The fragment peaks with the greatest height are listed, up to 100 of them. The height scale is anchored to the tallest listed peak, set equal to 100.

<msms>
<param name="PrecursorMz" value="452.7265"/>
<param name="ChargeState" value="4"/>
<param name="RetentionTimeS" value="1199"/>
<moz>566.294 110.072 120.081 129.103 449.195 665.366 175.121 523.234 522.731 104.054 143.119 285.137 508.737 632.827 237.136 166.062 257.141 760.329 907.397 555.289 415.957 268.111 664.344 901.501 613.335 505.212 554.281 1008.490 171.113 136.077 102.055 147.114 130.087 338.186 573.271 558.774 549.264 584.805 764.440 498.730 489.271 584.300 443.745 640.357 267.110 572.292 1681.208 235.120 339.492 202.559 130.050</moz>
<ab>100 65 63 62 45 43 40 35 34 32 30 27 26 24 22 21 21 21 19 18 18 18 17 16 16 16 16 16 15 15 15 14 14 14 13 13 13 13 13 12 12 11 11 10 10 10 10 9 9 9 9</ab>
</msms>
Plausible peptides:
* FHGAMPHEHVVDLYR	secure
Monoisotopic mass: 1806.8624 Da; Backbone bonds with an ion: 10 of 14; Residues whose order the peaks leave open: G3-M5, H7-E8, D12-L13
Annotation: 102.055 Imm-E; 104.054 Imm-M; 110.072 Imm-H; 120.081 Imm-F; 136.077 Imm-Y; 175.121 y1+; 235.120 int. PH; 237.136 int. HV; 257.141 a2+; 267.110 int. HE; 285.137 b2+; 338.186 y2+; 415.957 y14++++; 522.731 b9++; 523.234 b9++ isotope; 549.264 y4-NH3+; 554.281 y14+++; 566.294 y4+; 584.300 y9++; 584.805 y9++ isotope; 632.827 y10++; 665.366 y5+; 760.329 b7-H2O+; 764.440 y6+; 901.501 y7+; 907.397 b8+

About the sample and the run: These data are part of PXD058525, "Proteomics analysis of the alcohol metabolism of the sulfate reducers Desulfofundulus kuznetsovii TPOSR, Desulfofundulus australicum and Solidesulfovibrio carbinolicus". Mid-exponential cells pelleted, sonicated, reduced (DTT), urea-denatured, acrylamide-alkylated, protein aggregation capture on magnetic beads, on-bead trypsin digestion, C8 cleanup; label-free nLC-MS/MS on Orbitrap Exploris 480. Recorded for this sample: material: cells; genotype: wild type; treatment: electron donor: methanol; dose: 20 mM; medium: sulfate basal medium with cobalt and vitamin B12; time: mid-exponential phase. Digestion: trypsin. Instrument = Orbitrap Exploris 480; fragmentation = HCD.